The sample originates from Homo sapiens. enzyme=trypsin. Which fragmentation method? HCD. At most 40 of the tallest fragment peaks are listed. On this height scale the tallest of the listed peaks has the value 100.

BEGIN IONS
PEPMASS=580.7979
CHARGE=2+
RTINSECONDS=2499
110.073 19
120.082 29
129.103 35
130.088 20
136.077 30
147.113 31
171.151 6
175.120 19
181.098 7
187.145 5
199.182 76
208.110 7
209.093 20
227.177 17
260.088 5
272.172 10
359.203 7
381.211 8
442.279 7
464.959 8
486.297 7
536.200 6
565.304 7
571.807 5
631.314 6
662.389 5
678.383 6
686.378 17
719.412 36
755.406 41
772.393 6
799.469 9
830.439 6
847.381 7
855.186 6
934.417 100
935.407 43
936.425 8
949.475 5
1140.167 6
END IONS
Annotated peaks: 147.113 [y1 +K] | 662.389 [y6] | 719.412 [y7 +G] | 129.103 [y1-H2O] | 130.088 [y1-NH3] | 830.439 [y8-NH3] | 209.093 [b2-H2O] | 120.082 [immonium F]
Likeliest peptide: Q[Deamidated]PSQGPTFGIK
Reliability: 75%
Other candidates: QPSQ[Deamidated]GPTFGIK (prob. 10%)
Localization is not certain.
Protein: C-1-tetrahydrofolate synthase, cytoplasmic (MTHFD1, P11586)
Species: Homo sapiens
Measured neutral mass: 1159.581 Da